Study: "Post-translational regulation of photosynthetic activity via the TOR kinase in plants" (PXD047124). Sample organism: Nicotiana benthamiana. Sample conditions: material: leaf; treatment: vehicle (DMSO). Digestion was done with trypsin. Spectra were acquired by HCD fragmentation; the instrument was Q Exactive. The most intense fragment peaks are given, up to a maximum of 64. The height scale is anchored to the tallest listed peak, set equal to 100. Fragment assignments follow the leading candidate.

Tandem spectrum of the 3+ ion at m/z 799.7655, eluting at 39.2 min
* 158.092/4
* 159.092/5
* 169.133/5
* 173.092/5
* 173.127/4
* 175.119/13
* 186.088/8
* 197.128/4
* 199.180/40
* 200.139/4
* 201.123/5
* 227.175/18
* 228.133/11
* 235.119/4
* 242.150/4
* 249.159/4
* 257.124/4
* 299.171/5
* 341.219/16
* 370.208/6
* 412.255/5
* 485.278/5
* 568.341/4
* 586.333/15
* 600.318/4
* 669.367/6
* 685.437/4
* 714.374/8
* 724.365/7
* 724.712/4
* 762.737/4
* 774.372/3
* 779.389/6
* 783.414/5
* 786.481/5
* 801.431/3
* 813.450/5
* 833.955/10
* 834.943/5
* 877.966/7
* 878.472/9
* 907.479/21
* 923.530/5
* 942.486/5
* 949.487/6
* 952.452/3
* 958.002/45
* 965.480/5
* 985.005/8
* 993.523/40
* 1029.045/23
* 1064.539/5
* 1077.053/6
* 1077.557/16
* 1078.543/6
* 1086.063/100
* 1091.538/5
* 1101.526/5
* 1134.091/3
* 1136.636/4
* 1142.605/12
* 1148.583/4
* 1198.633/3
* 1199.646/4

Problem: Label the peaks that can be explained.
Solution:
m/z 175.119: y1
m/z 685.437: y6
m/z 786.481: y7
m/z 923.530: y8
m/z 669.367: y11 2+
m/z 783.414: y13 2+
m/z 833.955: y14 2+
m/z 907.479: y15 2+
m/z 958.002: y16 2+
m/z 993.523: y17 2+
m/z 1029.045: y18 2+
m/z 1086.063: y19 2+
m/z 1142.605: y20 2+
m/z 227.175: b2
m/z 341.219: b3
m/z 412.255: b4
m/z 158.092: y1-NH3
m/z 949.487: y16-NH3 2+
m/z 985.005: y17-NH3 2+
m/z 1077.053: y19-H2O 2+
m/z 1077.557: y19-NH3 2+
m/z 1134.091: y20-NH3 2+
m/z 714.374: b7-NH3
m/z 1199.646: b11-NH3
m/z 600.318: b11-NH3 2+
m/z 199.180: a2
m/z 173.092: internal AT
m/z 173.127: internal TV-CO
m/z 186.088: internal NA
m/z 200.139: internal IN-CO
m/z 201.123: internal TV
m/z 228.133: internal IN
m/z 257.124: internal NAA
m/z 299.171: internal INA
m/z 370.208: internal INAA

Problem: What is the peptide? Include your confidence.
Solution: IINAATFTVEREEHTIGNILR, probability 99%

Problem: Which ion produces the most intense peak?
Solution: For m/z 1086.063, the assignment is y19 2+: the last 19 residues (NAATFTVEREEHTIGNILR), charge 2+.